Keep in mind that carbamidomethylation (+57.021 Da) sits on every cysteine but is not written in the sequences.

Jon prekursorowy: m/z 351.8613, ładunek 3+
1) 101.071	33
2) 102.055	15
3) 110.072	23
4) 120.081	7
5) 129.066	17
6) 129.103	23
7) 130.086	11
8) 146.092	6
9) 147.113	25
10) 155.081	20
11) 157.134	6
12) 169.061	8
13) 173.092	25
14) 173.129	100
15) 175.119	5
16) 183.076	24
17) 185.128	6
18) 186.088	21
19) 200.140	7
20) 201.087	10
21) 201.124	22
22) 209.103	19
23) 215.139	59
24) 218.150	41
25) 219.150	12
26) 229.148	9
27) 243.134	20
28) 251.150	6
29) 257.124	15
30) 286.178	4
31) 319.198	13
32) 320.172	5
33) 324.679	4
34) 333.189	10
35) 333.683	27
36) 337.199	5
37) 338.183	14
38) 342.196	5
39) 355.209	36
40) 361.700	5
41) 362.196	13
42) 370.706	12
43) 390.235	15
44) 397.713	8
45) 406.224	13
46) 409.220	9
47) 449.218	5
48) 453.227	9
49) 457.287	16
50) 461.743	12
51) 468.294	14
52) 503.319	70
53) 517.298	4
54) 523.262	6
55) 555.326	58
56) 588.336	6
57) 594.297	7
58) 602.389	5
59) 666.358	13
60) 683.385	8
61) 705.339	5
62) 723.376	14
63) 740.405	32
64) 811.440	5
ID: IEAGQSLHAK [0.99]
Elemental formula: C45H76N14O15
Theoretical neutral mass: 1052.5615 Da
Precursor error: +0.6 ppm
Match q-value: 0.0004
Protein match: Large ribosomal subunit protein bL25 (rplY, Q2T1B8)
Location: 154-163
Neutral mass: 1052.562 Da
Explained peaks: y1 (147.11); y2 (218.15); y3 (355.21); y4 (468.29); y5 (555.33); y6 (683.39); y6^2 (342.20); y7 (740.41); y7^2 (370.71); y8 (811.44); y8^2 (406.22); b2 (243.13); y1-18 (129.10); y1-17 (130.09); y2-18 (200.14); y2-17 (201.12); y3-18 (337.20); y3-17 (338.18); y6-17 (666.36); y6-18^2 (333.19); y6-17^2 (333.68); y7-17 (723.38); y7-18^2 (361.70); y7-17^2 (362.20); y8-17^2 (397.71); y9-18^2 (461.74); a2 (215.14); a3 (286.18); int(AG) (129.07); int(EA-28) (173.09); int(EA-18) (183.08); int(GQ) (186.09); int(EA) (201.09); int(HA) (209.10); int(LH) (251.15); int(AGQ) (257.12); int(SLHA) (409.22); immonium Q (101.07); immonium E (102.06); immonium H (110.07)

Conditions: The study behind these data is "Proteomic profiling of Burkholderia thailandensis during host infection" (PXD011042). The study's record names Homo sapiens and Burkholderia thailandensis. Enzyme: trypsin. The mass spectrometer used for acquisition was Q Exactive.